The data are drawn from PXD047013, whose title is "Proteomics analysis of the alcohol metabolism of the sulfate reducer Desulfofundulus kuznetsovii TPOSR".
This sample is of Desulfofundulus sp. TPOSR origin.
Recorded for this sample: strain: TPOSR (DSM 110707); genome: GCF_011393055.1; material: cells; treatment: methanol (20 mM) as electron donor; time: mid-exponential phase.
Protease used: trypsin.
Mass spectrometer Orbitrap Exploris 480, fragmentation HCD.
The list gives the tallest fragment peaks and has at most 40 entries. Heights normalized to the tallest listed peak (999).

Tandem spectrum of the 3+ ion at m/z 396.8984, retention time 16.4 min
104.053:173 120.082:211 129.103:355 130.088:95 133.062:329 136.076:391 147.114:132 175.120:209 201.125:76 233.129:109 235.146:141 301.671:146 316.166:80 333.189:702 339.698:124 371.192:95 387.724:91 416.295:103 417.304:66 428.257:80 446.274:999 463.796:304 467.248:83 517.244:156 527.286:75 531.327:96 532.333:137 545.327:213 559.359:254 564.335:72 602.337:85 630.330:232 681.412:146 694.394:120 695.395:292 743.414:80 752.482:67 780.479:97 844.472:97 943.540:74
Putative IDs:
- MKQEIIIGTR (0.99)
Mods: none
Monoisotopic mass: 1187.6696 Da
Bond coverage: 5 of 9
Peak assignments:
175.120,y1
333.189,y3
446.274,y4
559.359,y5
517.244,b4
630.330,b5
743.414,b6
316.166,y3-NH3
602.337,a5
371.192,int. QEI
104.053,imm(M)